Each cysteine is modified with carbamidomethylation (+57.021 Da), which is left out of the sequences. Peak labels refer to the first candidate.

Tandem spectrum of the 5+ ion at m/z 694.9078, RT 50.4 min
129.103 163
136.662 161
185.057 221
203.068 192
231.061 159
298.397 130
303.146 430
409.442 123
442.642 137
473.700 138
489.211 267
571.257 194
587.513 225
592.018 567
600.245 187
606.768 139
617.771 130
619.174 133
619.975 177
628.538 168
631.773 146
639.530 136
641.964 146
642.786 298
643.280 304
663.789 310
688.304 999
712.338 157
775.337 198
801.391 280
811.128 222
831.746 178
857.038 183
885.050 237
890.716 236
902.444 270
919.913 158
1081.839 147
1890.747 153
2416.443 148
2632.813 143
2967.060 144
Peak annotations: 303.15: y2, 489.21: y4, 688.30: y6, 801.39: y7, 902.44: y8, 231.06: b2, 775.34: b15²⁺, 857.04: b23³⁺, 890.72: b24³⁺, 600.25: y5-NH3, 203.07: a2
Hits:
#1 DDSIKKGCNASGNSDCSKRNNMETLAQGEHF (60%)
Measured neutral mass: 3469.503 Da

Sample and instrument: Taxon: Trichoplusia ni. The sample: strain: High Five cells; material: purified recombinant human UBR4/KCMF1/CALM1 complex with copurified insect proteins; extract: HisTrap affinity and size-exclusion purification. The peptides result from digestion with Asp-N. Note that the data were acquired on Orbitrap Exploris 480 with HCD fragmentation.